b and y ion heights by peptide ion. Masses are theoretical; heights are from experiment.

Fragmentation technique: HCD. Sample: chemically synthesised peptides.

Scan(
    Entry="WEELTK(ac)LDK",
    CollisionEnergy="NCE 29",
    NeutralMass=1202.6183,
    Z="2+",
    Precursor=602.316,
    mz=np.array([147.11,262.14,316.13,375.22,445.17,545.33,558.26,646.38,759.46,888.50,1017.55]),
    I=np.array([9,13,32,15,11,24,1,41,35,100,51]),
    ann=["y1+","y2+","b2+","y3+","b3+","y4+","b4+","y5+","y6+","y7+","y8+"]
)

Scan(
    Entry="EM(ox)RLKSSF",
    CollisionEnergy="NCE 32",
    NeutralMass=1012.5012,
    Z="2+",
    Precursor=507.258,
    mz=np.array([166.09,253.12,277.09,337.69,340.15,381.20,424.72,433.19,442.74,468.25,546.27,581.33,674.37,737.43,761.40,848.43]),
    I=np.array([100,89,4,7,16,27,44,16,24,22,18,7,49,16,16,9]),
    ann=["y1+","y2+","b2+","b5++","y3+","b6++","b7++","b3+","y7++","y4+","b4+","y5+","b5+","y6+","b6+","b7+"]
)

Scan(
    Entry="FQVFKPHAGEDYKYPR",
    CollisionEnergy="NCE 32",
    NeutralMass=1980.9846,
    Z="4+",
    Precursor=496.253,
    mz=np.array([175.12,218.12,272.17,276.13,282.17,363.70,375.20,412.53,421.21,435.24,444.88,487.58,514.25,536.60,549.76,563.33,569.63,618.29,628.81,666.82,710.34,726.39,730.87,774.39,804.40,841.42,853.94,970.46,1027.48,1098.52,1235.58]),
    I=np.array([7,1,16,43,7,56,6,2,3,52,9,13,5,11,13,14,32,28,13,100,1,8,19,1,11,3,1,1,10,12,2]),
    ann=["y1+","y3++","y2+","b2+","y4++","y5++","b3+","y10+++","y6++","y3+","y11+++","y12+++","y8++","y13+++","y9++","y4+","y14+++","y10++","b11++","y11++","b12++","y5+","y12++","b13++","y13++","y6+","y14++","y7+","y8+","y9+","y10+"]
)

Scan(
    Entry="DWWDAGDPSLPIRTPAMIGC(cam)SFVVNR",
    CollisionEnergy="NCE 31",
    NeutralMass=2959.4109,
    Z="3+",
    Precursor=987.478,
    mz=np.array([175.12,302.11,388.23,487.30,488.19,603.22,634.37,674.26,721.40,731.28,804.41,846.31,881.43,909.48,938.45,966.02,1009.54,1051.54,1058.06,1115.58,1144.09,1179.61,1182.58,1237.12,1330.16,1350.67]),
    I=np.array([3,30,1,1,5,6,1,4,3,1,3,1,3,26,10,3,3,3,100,4,16,12,2,15,5,4]),
    ann=["y1+","b2+","y3+","y4+","b3+","b4+","y5+","b5+","y6+","b6+","y14++","b7+","y7+","y16++","y8+","y17++","y18++","y9+","y19++","y20++","y21++","y22++","y10+","y23++","y24++","y12+"]
)

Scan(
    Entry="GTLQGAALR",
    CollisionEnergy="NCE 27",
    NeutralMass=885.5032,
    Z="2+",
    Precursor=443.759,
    mz=np.array([159.08,175.12,272.16,288.20,308.18,359.24,364.72,400.22,430.28,487.30,615.36,728.44]),
    I=np.array([7,6,3,5,6,9,11,2,8,100,62,16]),
    ann=["b2+","y1+","b3+","y2+","y6++","y3+","y7++","b4+","y4+","y5+","y6+","y7+"]
)

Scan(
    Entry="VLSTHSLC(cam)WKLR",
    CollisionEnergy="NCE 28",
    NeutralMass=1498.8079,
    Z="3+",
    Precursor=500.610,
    mz=np.array([175.12,213.16,288.20,416.30,481.77,550.30,600.82,602.38,625.33,644.33,700.88,738.41,762.41,875.49,962.52]),
    I=np.array([4,11,2,2,4,17,8,3,2,100,35,2,3,3,8]),
    ann=["y1+","b2+","y2+","y3+","y7++","y8++","y9++","y4+","b6+","y10++","y11++","b7+","y5+","y6+","y7+"]
)

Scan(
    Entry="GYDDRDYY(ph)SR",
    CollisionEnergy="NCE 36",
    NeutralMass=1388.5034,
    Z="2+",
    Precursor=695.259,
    mz=np.array([175.12,221.09,262.15,470.19,505.18,527.70,585.22,607.25,668.24,722.27,783.27,885.34,1128.37]),
    I=np.array([49,8,5,60,9,100,9,5,39,23,36,17,5]),
    ann=["y1+","b2+","y2+","y6++","y3+","y7++","y8++","b5+","y4+","b6+","y5+","b7+","b8+"]
)

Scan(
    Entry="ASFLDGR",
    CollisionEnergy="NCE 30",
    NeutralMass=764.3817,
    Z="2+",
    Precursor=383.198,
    mz=np.array([159.08,175.12,232.14,304.16,306.14,347.17,460.25,607.32,694.35]),
    I=np.array([19,7,100,5,2,72,87,67,23]),
    ann=["b2+","y1+","y2+","y5++","b3+","y3+","y4+","y5+","y6+"]
)

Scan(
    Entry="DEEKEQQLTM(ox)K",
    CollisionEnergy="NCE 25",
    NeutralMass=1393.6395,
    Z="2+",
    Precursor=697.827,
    mz=np.array([147.11,245.08,294.15,374.12,395.20,502.21,508.28,511.27,551.26,575.79,624.77,631.26,636.34,640.31,759.32,764.40,887.37,893.44,1000.46,1021.53,1101.51,1150.58,1248.54]),
    I=np.array([17,25,29,21,47,9,21,39,3,100,3,22,16,59,15,28,12,46,22,13,11,6,10]),
    ann=["y1+","b2+","y2+","b3+","y3+","b4+","y4+","y8++","b9++","y9++","b10++","b5+","y5+","y10++","b6+","y6+","b7+","y7+","b8+","y8+","b9+","y9+","b10+"]
)

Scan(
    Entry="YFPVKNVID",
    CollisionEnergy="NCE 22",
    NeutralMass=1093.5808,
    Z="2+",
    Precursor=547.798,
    mz=np.array([134.04,247.13,311.14,392.73,424.74,466.27,481.28,507.26,588.34,687.40,784.46,848.47,961.55]),
    I=np.array([3,4,38,94,4,4,5,1,3,2,100,14,2]),
    ann=["y1+","y2+","b2+","y7++","b7++","y8++","b8++","b4+","y5+","y6+","y7+","b7+","b8+"]
)

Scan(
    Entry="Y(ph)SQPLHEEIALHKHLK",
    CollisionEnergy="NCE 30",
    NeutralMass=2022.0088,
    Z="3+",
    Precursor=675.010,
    mz=np.array([147.11,260.20,331.07,331.71,388.25,397.26,423.77,459.13,480.31,525.35,532.71,544.83,609.35,662.41,677.88,734.43,775.49,782.95,806.32,813.89,846.53,890.50,938.96,1064.41,1088.66,1177.49,1217.70,1248.53]),
    I=np.array([10,8,14,8,4,15,8,21,5,10,4,2,6,16,30,10,10,100,3,3,11,7,6,11,4,4,3,6]),
    ann=["y1+","y2+","b2+","y5++","y6++","y3+","y7++","b3+","y8++","y4+","b8++","y9++","y10++","y5+","y11++","y12++","y6+","y13++","b6+","b13++","y7+","y15++","b15++","b8+","y9+","b9+","y10+","b10+"]
)

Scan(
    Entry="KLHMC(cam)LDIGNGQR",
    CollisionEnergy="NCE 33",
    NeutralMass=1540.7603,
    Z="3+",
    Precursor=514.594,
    mz=np.array([175.12,242.19,303.18,322.68,335.66,360.20,379.25,392.20,449.72,474.24,506.26,510.29,531.26,644.35,670.32,759.37,783.40,872.46,898.43,1032.49]),
    I=np.array([41,5,4,2,9,17,9,8,39,20,4,15,100,25,7,16,3,4,21,1]),
    ann=["y1+","b2+","y2+","y6++","b5++","y3+","b3+","b6++","b7++","y4+","b8++","b4+","y5+","y6+","b5+","y7+","b6+","y8+","b7+","y9+"]
)

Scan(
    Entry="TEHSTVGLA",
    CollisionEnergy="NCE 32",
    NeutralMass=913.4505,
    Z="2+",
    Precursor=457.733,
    mz=np.array([203.14,368.16,455.19,556.24,655.30,712.33,825.41]),
    I=np.array([17,27,19,22,11,100,6]),
    ann=["y2+","b3+","b4+","b5+","b6+","b7+","b8+"]
)